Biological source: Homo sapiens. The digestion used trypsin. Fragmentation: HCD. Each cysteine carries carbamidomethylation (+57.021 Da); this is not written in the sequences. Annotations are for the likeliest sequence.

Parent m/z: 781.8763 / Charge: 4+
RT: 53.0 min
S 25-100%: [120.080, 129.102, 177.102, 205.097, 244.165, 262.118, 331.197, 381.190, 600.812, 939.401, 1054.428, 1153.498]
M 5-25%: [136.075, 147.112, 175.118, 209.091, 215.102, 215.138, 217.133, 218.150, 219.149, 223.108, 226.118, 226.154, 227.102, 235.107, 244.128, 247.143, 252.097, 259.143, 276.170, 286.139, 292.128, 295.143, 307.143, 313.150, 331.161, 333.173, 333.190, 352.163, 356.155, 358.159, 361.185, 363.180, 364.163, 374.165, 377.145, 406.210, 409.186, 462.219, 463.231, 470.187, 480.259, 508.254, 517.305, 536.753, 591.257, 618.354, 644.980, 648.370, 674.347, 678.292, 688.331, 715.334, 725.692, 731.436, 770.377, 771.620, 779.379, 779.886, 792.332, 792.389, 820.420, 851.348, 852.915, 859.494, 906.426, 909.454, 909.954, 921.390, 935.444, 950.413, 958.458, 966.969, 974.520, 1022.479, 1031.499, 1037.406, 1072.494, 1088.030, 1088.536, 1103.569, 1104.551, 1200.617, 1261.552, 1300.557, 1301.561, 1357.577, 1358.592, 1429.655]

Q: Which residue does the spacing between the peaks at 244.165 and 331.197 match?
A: The gap comes to 87.032. The residue that fits is serine (S), residue mass 87.032.

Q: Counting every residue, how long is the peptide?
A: Number of residues: 27.

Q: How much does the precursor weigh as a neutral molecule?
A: 3123.476 Da; that is (m/z − 1.00728) times 4.

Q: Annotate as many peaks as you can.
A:
mz,ion
147.112,y1+ +K
244.165,y2+ +P
331.197,y3+ +S
648.370,y6+ +GFI
820.420,y8+ +GD
935.444,y9+ +D
1072.494,y10+ +H
536.753,y10++
1301.561,y12+ +ND
1429.655,y13+ +K
715.334,y13++
779.379,y14++ +K
852.915,y15++ +F
909.454,y16++ +I
966.969,y17++ +D
644.980,y17+++
1031.499,y18++ +E
1088.030,y19++ +L
725.692,y19+++
374.165,b3+ +(+43.01)-DKS
851.348,b7+
950.413,b8+ +V
129.102,y1-H2O+
226.154,y2-H2O+
770.377,y14-H2O++
958.458,y17-NH3++
1022.479,y18-H2O++
356.155,b3-H2O+
259.143,a2+
286.139,int(DAV)
358.159,int(LED)
377.145,int(GDGF)
120.080,F immonium
136.075,Y immonium
909.954,y16++ isotope

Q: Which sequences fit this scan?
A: (+43.01)-DKSYQDAVLEDIFKKNDHDGDGFISPK
Match confidence: 98%
Runners-up: n/a